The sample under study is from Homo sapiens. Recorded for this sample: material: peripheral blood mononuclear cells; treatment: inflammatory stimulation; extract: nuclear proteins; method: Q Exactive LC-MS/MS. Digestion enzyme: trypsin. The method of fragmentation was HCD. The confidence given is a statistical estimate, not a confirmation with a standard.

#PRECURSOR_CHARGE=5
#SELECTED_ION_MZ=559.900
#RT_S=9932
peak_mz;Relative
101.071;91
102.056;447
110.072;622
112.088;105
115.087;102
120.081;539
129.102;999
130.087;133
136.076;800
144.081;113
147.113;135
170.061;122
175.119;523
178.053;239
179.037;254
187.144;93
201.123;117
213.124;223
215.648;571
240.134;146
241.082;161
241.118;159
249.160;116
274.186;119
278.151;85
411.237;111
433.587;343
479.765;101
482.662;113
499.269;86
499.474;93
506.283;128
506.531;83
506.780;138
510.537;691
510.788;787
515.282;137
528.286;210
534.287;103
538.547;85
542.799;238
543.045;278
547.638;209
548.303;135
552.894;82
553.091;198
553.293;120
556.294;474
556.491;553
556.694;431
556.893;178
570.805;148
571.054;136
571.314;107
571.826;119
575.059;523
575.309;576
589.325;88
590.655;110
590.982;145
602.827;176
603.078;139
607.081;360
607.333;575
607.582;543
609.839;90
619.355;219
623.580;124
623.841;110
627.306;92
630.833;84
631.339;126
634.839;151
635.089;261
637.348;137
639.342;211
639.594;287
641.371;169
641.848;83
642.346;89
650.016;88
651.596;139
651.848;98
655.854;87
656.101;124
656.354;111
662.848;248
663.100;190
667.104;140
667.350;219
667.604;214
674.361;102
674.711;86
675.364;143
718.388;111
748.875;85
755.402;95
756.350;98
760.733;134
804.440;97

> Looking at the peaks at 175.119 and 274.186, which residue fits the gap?
The gap amounts to 99.067; the matching residue is valine (V) at residue mass 99.068.

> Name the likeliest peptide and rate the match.
- LQEKEELRELNDRLAHYIDRVR [90%]

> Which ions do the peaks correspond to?
- 136.076: immonium Y
- 110.072: immonium H
- 215.648: y3 2+
- 175.119: y1
- 102.056: immonium E
- 433.587: y10 3+
- 528.286: y4-NH3
- 547.638: y13 3+
- 641.371: y5-NH3
- 506.780: y8-H2O 2+ isotope
- 515.282: y8 2+
- 506.283: y8-H2O 2+
- 274.186: y2
- 571.826: y9 2+
- 411.237: y6 2+
- 590.655: y14 3+
- 112.088: immonium R-NH3
- 479.765: y7 2+
- 804.440: y6-NH3
- 755.402: y12-H2O 2+
- 101.071: immonium Q

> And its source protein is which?
Lamin-B2 (LMNB2, Q03252), residues 44 to 65.

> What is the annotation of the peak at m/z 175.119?
Ion: y1. m/z: 175.119. Corresponds to the last residue (R), charge 1+.

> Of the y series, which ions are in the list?
y1, y2, y3, y6, y7, y8, y9, y10, y13 and y14.

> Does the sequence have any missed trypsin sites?
Yes, 4: after K4, R8, R13 and R20.